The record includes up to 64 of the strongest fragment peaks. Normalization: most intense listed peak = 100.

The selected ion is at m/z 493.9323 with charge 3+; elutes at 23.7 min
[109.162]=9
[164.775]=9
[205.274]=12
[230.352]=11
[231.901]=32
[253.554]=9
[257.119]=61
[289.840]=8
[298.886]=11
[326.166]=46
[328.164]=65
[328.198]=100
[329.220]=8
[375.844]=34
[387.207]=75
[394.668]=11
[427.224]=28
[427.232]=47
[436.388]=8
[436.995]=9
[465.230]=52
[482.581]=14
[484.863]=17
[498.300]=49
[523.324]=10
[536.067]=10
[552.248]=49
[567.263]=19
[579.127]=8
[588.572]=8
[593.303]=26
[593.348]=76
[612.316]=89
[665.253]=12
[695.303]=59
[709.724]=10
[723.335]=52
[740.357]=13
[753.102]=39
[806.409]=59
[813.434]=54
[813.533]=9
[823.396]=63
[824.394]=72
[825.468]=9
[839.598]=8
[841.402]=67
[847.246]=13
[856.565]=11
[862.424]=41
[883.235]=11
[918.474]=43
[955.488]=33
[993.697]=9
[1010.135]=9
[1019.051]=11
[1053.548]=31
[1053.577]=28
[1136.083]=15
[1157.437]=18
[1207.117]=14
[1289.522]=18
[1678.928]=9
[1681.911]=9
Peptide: AGGAAVVITEPEHTK [high]
Modified residues: none
Chemical formula: C64H106N18O22
Calculated mass: 1478.7729 Da
Precursor error: +1.5 ppm
Share of listed intensity explained: 27%
Fragment ions: y6 at 740.357, y7 at 841.402, y9 at 1053.548, b4 at 257.119, b5 at 328.164, b6 at 427.232, y5-H2O at 593.303, y6-NH3 at 723.335, y7-H2O at 823.396, y7-NH3 at 824.394

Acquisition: The sample analysed here came from Homo sapiens. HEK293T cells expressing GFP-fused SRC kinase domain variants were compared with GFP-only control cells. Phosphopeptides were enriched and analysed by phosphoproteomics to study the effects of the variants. Lysate digested with EasyPep Mini kit; phosphopeptides enriched with High-Select TiO2 kit; LC-MS/MS. Proteins were subjected to digestion with trypsin.